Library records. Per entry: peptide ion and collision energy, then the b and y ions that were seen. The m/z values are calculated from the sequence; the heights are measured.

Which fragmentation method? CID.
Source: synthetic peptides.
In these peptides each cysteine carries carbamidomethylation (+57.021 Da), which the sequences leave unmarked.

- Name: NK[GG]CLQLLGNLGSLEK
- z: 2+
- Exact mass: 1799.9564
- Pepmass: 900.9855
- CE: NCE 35
#, m/z, int (%), ion
1, 817.441, 100, y8
2, 843.964, 51, y14++
3, 930.525, 50, y9
4, 984.530, 46, b7
5, 1444.783, 39, y13
6, 1043.609, 34, y10
7, 1171.668, 32, y11
8, 871.445, 29, b6
9, 357.188, 24, b2
10, 533.293, 20, y5
11, 1284.752, 19, y12
12, 760.420, 18, y7
13, 389.239, 17, y3
14, 722.895, 14, y13++
15, 758.361, 14, b5
16, 1268.678, 14, b10
17, 646.377, 12, y6
18, 517.219, 10, b3
19, 630.303, 10, b4
20, 827.933, 10, b14++
21, 1155.594, 10, b9
22, 1654.858, 9, b14
23, 476.271, 8, y4
24, 763.411, 7, b13++
25, 1041.551, 7, b8
26, 522.308, 6, y10++
27, 706.869, 6, b12++
28, 1412.731, 6, b12
29, 276.155, 4, y2
30, 521.279, 4, b8++
31, 1325.699, 4, b11
32, 380.714, 3, y7++
33, 465.766, 3, y9++
34, 642.880, 3, y12++
35, 663.353, 3, b11++
36, 1525.816, 3, b13
37, 409.224, 2, y8++
38, 578.301, 2, b9++
39, 586.338, 2, y11++
40, 492.768, 1, b7++
41, 634.843, 1, b10++

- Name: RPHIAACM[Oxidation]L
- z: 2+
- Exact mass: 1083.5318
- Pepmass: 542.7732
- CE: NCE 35
#, m/z, int (%), ion
1, 831.385, 100, y7
2, 254.161, 98, b2
3, 477.226, 74, b8++
4, 510.205, 66, y4
5, 646.378, 25, b6
6, 504.304, 24, b4
7, 575.341, 19, b5
8, 439.168, 17, y3
9, 806.409, 17, b7
10, 403.708, 16, b7++
11, 581.242, 14, y5
12, 279.137, 11, y2
13, 694.326, 7, y6
14, 391.220, 5, b3
15, 323.693, 2, b6++
16, 953.444, 2, b8

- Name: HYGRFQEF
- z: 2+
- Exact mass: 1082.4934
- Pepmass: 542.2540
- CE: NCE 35
#, m/z, int (%), ion
1, 783.378, 100, y6
2, 459.714, 67, b7++
3, 946.442, 63, y7
4, 301.130, 51, b2
5, 395.193, 18, b6++
6, 789.379, 7, b6
7, 514.252, 6, b4
8, 473.725, 4, y7++
9, 166.086, 3, y1
10, 661.320, 3, b5
11, 918.422, 3, b7
12, 726.357, 2, y5

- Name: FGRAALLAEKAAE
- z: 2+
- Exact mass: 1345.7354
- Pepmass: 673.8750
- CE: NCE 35
#, m/z, int (%), ion
1, 564.830, 100, b11++
2, 600.341, 85, y12++
3, 929.520, 60, b9
4, 800.478, 38, b8
5, 729.441, 37, b7
6, 529.311, 18, b10++
7, 616.357, 18, b6
8, 1057.615, 15, b10
9, 400.742, 9, b8++
10, 418.230, 9, y4
11, 547.272, 9, y5
12, 618.309, 8, y6
13, 503.272, 5, b5
14, 731.393, 5, y7
15, 361.198, 3, b3
16, 465.264, 2, b9++
17, 986.552, 2, y10
18, 290.135, 1, y3
19, 571.830, 1, y11++
20, 844.477, 1, y8

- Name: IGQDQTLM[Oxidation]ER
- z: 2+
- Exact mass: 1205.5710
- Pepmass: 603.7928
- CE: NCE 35
#, m/z, int (%), ion
1, 665.329, 100, y5
2, 908.414, 95, y7
3, 451.197, 86, y3
4, 793.387, 84, y6
5, 564.281, 76, y4
6, 518.740, 64, y8++
7, 547.251, 59, y9++
8, 414.198, 57, b4
9, 304.162, 34, y2
10, 1093.494, 23, y9
11, 299.171, 22, b3
12, 542.257, 22, b5
13, 643.305, 11, b6
14, 756.389, 10, b7
15, 903.424, 10, b8
16, 1032.467, 10, b9
17, 397.197, 9, y6++
18, 175.119, 7, y1
19, 1036.473, 5, y8
20, 454.711, 3, y7++

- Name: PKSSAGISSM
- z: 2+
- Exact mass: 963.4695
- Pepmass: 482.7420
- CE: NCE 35
#, m/z, int (%), ion
1, 641.362, 100, b7
2, 728.394, 38, b8
3, 237.090, 31, y2
4, 408.217, 30, b9++
5, 324.122, 29, y3
6, 815.426, 22, b9
7, 471.256, 21, b5
8, 150.058, 20, y1
9, 313.187, 15, b3
10, 400.219, 15, b4
11, 652.297, 15, y7
12, 226.155, 12, b2
13, 739.329, 11, y8
14, 364.701, 6, b8++
15, 528.278, 6, b6
16, 434.216, 5, y9++
17, 437.206, 5, y4
18, 494.228, 5, y5
19, 565.265, 5, y6
20, 867.424, 5, y9
21, 264.642, 2, b6++
22, 321.184, 1, b7++

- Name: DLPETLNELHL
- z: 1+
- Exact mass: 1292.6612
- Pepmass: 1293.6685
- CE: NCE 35
#, m/z, int (%), ion
1, 1162.574, 100, b10
2, 1065.557, 82, y9
3, 912.431, 64, b8
4, 1025.515, 57, b9
5, 839.462, 46, y7
6, 625.330, 39, y5
7, 1178.642, 39, y10
8, 556.261, 21, b5
9, 669.345, 21, b6
10, 511.287, 18, y4
11, 738.414, 18, y6
12, 783.388, 18, b7
13, 382.245, 7, y3
14, 455.214, 4, b4
15, 968.505, 4, y8

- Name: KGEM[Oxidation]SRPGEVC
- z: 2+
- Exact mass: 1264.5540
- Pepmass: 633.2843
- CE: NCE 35
#, m/z, int (%), ion
1, 544.264, 100, b10++
2, 1137.466, 73, y10
3, 561.234, 57, y5
4, 494.729, 48, b9++
5, 705.335, 36, b6
6, 804.367, 18, y7
7, 951.402, 17, y8
8, 1087.520, 13, b10
9, 988.452, 12, b9
10, 278.117, 10, y2
11, 717.335, 9, y6
12, 1080.445, 9, y9
13, 315.166, 6, b3
14, 179.048, 3, y1
15, 549.234, 3, b5
16, 569.237, 3, y10++
17, 430.208, 2, b8++
18, 859.409, 1, b8

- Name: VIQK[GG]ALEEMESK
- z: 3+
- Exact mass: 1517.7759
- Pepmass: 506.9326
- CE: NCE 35
#, m/z, int (%), ion
1, 653.819, 100, y10++
2, 654.393, 96, b5
3, 752.313, 42, y6
4, 589.790, 28, y9++
5, 623.271, 27, y5
6, 384.242, 22, b6++
7, 213.160, 21, b2
8, 494.228, 18, y4
9, 448.764, 17, b7++
10, 433.202, 12, y7++
11, 468.721, 12, y8++
12, 710.361, 11, y11++
13, 234.145, 10, y2
14, 341.218, 10, b3
15, 643.326, 9, b10++
16, 767.477, 8, b6
17, 865.397, 7, y7
18, 363.187, 6, y3
19, 376.660, 5, y6++
20, 327.700, 4, b5++
21, 583.356, 4, b4
22, 578.805, 3, b9++
23, 686.842, 3, b11++
24, 896.520, 2, b7
25, 147.113, 1, y1
26, 292.182, 1, b4++
27, 513.285, 1, b8++
28, 936.434, 1, y8

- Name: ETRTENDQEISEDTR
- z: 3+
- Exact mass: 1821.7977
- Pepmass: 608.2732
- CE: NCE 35
#, m/z, int (%), ion
1, 552.234, 100, b9++
2, 720.352, 78, y6
3, 276.167, 75, y2
4, 520.236, 45, y4
5, 849.395, 35, y7
6, 774.326, 33, b13++
7, 487.712, 28, b8++
8, 391.194, 25, y3
9, 489.230, 22, y8++
10, 360.680, 19, y6++
11, 652.292, 19, b11++
12, 824.850, 16, b14++
13, 1103.460, 14, b9
14, 488.246, 13, b4
15, 716.813, 12, b12++
16, 846.359, 12, b7
17, 617.289, 10, b5
18, 796.861, 10, y13++
19, 847.385, 10, y14++
20, 974.417, 10, b8
21, 546.744, 9, y9++
22, 423.683, 7, b7++
23, 731.332, 7, b6
24, 387.199, 6, b3
25, 175.119, 4, y1
26, 304.138, 4, y5++
27, 425.201, 4, y7++
28, 718.810, 4, y12++
29, 231.098, 3, b2
30, 309.148, 3, b5++
31, 977.453, 3, y8
32, 244.627, 1, b4++
33, 668.287, 1, y11++

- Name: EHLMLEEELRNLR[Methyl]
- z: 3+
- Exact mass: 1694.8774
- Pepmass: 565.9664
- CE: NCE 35
#, m/z, int (%), ion
1, 715.395, 100, y11++
2, 593.333, 91, y9++
3, 658.853, 84, y10++
4, 536.791, 38, y8++
5, 472.270, 24, y7++
6, 343.227, 21, y5++
7, 267.109, 9, b2
8, 380.193, 9, b3
9, 407.748, 8, y6++
10, 511.233, 3, b4
11, 624.317, 3, b5
12, 753.360, 3, b6
13, 416.262, 2, y3
14, 754.382, 2, b12++
15, 1011.445, 2, b8
16, 189.135, 1, y1
17, 685.447, 1, y5
18, 697.840, 1, b11++

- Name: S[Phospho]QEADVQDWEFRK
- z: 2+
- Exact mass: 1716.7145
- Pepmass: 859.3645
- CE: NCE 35
#, m/z, int (%), ion
1, 765.404, 100, y5
2, 775.865, 56, y12++
3, 711.836, 51, y11++
4, 611.796, 48, y9++
5, 1107.558, 46, y8
6, 647.315, 35, y10++
7, 1008.490, 27, y7
8, 880.431, 26, y6
9, 1293.622, 24, y10
10, 579.325, 23, y4
11, 450.282, 22, y3
12, 1222.585, 20, y9
13, 496.144, 14, b4
14, 838.298, 13, b7
15, 953.325, 11, b8
16, 611.171, 10, b5
17, 554.283, 9, y8++
18, 425.107, 8, b3
19, 786.312, 6, b12++
20, 710.239, 4, b6
21, 303.214, 3, y2
22, 1268.447, 3, b10
23, 1422.665, 3, y11
24, 1571.616, 3, b12
25, 296.064, 2, b2
26, 1139.404, 2, b9
27, 1415.515, 2, b11

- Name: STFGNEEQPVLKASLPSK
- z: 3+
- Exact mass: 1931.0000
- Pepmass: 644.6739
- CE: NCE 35
#, m/z, int (%), ion
1, 798.933, 100, y15++
2, 872.467, 92, y16++
3, 520.329, 44, y10++
4, 713.401, 28, y13++
5, 770.422, 28, y14++
6, 584.358, 20, y11++
7, 602.351, 8, y6
8, 636.262, 8, b6
9, 331.198, 4, y3
10, 365.727, 4, y7++
11, 471.803, 4, y9++
12, 507.220, 4, b5
13, 531.314, 4, y5
14, 648.880, 4, y12++
15, 730.446, 4, y7
16, 843.530, 4, y8
17, 893.364, 4, b8
18, 922.991, 4, y17++
19, 1039.651, 4, y10
20, 393.177, 2, b4

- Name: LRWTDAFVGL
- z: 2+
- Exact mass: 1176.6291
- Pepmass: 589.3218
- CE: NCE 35
#, m/z, int (%), ion
1, 495.264, 100, b8++
2, 523.775, 83, b9++
3, 989.520, 82, b8
4, 890.452, 55, b7
5, 288.192, 22, y3
6, 189.123, 21, y2
7, 743.383, 14, b6
8, 445.730, 13, b7++
9, 1046.542, 11, b9
10, 435.260, 10, y4
11, 672.346, 7, b5
12, 557.319, 6, b4
13, 270.192, 5, b2
14, 506.297, 4, y5
15, 532.780, 3, y9++
16, 621.324, 3, y6
17, 908.451, 3, y8
18, 456.272, 1, b3